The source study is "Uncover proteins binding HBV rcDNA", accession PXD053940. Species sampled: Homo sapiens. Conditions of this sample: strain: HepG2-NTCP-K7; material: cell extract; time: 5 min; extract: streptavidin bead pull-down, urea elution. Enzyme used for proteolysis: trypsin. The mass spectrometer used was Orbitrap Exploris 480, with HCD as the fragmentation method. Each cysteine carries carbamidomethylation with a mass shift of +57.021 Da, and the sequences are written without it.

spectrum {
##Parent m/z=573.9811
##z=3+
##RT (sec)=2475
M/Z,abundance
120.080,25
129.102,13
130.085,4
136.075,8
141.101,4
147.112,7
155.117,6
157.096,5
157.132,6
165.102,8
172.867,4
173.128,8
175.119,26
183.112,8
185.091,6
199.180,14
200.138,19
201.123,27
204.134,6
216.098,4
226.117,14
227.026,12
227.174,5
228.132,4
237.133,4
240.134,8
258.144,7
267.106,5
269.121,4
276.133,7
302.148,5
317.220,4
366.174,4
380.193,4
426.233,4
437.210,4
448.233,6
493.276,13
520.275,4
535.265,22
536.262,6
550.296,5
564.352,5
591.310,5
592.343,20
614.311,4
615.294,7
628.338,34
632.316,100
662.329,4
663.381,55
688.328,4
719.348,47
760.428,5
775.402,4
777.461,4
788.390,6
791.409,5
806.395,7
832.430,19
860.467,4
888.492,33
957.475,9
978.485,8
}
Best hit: LLEHVAPQLSPSCLR
P(correct): 0.99
PTMs: only the fixed ones; Calculated mass: 1718.9138 Da; Mass error: +4.5 ppm; Bonds covered: 11 of 14; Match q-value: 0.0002; Protein match: Signal-induced proliferation-associated protein 1 (SIPA1, Q96FS4); Residues: 295-309; Species: Homo sapiens; Precursor neutral mass: 1718.921 Da
Ions assigned: 632.316: y5+; 663.381: b6+; 719.348: y6+; 628.338: b12-NH3++; 888.492: b8+; 201.123: internal LS; 175.119: y1+; 535.265: y4+; 592.343: b5+; 832.430: y7+; 199.180: a2+; 226.117: internal PQ; 493.276: b4+; 183.112: internal LS-H2O; 173.128: internal LS-CO; 615.294: y5-NH3+; 185.091: internal SP; 448.233: y3+; 760.428: b7+; 227.174: b2+; 564.352: a5+; 267.106: internal EH; 157.096: internal SP-CO; 437.210: internal EHVA; 380.193: internal LEH; 237.133: internal HV; 614.311: y5-H2O+; 426.233: internal PQLS; 366.174: internal EHV; 860.467: p++; 520.275: y9-H2O++